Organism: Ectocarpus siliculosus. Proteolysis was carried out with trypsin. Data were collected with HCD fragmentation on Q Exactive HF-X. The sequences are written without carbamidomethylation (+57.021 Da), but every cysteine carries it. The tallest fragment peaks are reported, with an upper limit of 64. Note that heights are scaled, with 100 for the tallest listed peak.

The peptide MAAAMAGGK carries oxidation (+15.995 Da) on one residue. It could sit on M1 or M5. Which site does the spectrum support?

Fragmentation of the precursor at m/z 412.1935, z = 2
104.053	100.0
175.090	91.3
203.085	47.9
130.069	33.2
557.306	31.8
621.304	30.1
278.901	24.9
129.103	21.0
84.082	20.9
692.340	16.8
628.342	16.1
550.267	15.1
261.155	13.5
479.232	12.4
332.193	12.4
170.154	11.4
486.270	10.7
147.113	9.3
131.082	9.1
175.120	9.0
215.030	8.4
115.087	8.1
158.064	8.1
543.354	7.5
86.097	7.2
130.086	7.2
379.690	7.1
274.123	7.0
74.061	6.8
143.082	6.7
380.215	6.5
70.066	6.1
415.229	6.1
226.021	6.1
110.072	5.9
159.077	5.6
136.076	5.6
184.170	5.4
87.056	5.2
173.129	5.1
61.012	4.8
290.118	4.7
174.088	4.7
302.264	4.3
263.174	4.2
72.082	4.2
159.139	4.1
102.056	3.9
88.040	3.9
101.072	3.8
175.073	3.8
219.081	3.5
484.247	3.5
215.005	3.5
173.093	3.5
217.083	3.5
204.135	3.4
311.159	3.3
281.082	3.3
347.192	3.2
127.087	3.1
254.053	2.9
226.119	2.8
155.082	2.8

The assignment to M5 agrees with b(2) at 203.085, y(7) at 621.304 and y(8) at 692.340, while the assignment to M1 does not. Modified at M5: MAAAM[Oxidation]AGGK.

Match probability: 0.99
Peak assignments: 84.082 (imm(K-NH3)), 104.053 (imm(M)), 115.087 (internal AA-CO), 129.103 (y(1)-H2O), 130.086 (y(1)-NH3), 143.082 (internal AA), 147.113 (y(1)), 175.090 (a(2)), 203.085 (b(2)), 204.135 (y(2)), 219.081 (internal AM[Oxidation]), 261.155 (y(3)), 274.123 (b(3)), 290.118 (internal AAM[Oxidation]), 311.159 (y(7)²⁺), 332.193 (y(4)), 415.229 (y(5)-CH4SO), 479.232 (y(5)), 486.270 (y(6)-CH4SO), 550.267 (y(6)), 557.306 (y(7)-CH4SO), 621.304 (y(7)), 628.342 (y(8)-CH4SO), 692.340 (y(8))